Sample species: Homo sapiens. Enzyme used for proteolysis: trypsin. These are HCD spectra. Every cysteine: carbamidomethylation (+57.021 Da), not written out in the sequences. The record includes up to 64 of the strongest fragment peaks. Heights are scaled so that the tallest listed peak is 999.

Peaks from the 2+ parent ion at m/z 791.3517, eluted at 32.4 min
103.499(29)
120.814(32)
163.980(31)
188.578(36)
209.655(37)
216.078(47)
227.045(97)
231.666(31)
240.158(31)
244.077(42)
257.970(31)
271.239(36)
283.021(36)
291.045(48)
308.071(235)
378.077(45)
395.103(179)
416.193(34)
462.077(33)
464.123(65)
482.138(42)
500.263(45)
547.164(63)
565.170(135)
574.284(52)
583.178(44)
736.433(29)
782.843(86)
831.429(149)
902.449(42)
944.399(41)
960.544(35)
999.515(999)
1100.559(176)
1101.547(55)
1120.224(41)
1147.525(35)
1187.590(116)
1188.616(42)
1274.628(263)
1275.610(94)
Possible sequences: {"CM(+15.99)SSTPAGSIEAQAR": "90%"}
Modifications: oxidation on M2
Cleavages seen: 7 of 14
Observed mass: 1580.689 Da
Ion assignments:
y5+ 574.284
y8+ 831.429
y9+ 902.449
y10+ 999.515
y10++ 500.263
y11+ 1100.559
y12+ 1187.590
y13+ 1274.628
b2+ 308.071
b3+ 395.103
b4+ 482.138
b5+ 583.178
b4-H2O+ 464.123
b5-H2O+ 565.170
parent-NH3++ 782.843